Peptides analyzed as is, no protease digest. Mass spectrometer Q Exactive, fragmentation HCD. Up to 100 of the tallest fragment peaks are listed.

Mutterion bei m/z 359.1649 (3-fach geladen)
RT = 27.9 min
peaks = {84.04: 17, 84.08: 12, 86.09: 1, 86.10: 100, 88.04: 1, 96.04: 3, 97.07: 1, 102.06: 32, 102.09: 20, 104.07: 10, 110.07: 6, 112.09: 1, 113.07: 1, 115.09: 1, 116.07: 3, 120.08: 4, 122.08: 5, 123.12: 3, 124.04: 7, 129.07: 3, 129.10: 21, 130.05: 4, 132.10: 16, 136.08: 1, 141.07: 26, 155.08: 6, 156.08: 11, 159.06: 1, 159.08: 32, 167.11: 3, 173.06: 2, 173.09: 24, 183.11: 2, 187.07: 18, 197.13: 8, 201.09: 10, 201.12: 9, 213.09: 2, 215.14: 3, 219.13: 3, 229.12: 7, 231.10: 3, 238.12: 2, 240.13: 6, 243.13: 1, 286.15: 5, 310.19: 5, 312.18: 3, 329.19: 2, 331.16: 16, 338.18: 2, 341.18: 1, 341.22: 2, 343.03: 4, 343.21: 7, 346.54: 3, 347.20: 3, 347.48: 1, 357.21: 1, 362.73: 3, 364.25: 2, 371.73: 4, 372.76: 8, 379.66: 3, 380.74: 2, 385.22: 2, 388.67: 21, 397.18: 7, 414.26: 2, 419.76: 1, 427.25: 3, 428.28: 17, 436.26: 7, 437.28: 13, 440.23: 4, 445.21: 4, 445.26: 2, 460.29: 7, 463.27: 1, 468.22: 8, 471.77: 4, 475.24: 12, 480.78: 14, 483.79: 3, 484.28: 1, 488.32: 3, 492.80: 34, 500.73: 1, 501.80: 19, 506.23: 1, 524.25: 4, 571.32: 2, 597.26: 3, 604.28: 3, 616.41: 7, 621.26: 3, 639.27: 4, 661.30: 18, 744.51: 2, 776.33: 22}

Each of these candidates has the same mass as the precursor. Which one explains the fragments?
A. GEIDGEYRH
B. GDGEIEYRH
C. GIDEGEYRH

It's A: GEIDGEYRH. Count of matched b and y ions: 11 for A, 6 for B and 7 for C.

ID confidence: 0.99
Peaks accounted for:
- Imm-L/I, 86.10
- a2, 159.08
- Imm-E, 102.06
- y6, 776.33
- y6^2, 388.67
- y5, 661.30
- b2, 187.07
- Imm-E-H2O, 84.04
- y5^2, 331.16
- y3, 475.24
- y1, 156.08
- Imm-H, 110.07
- y7^2, 445.21
- y6-H2O^2, 379.66
- y4, 604.28
- y2, 312.18
- y3^2, 238.12
- Imm-Y, 136.08
- Imm-D, 88.04
- int(GEYR), 506.23
- Imm-R-NH3, 112.09
- y8-H2O^2, 500.73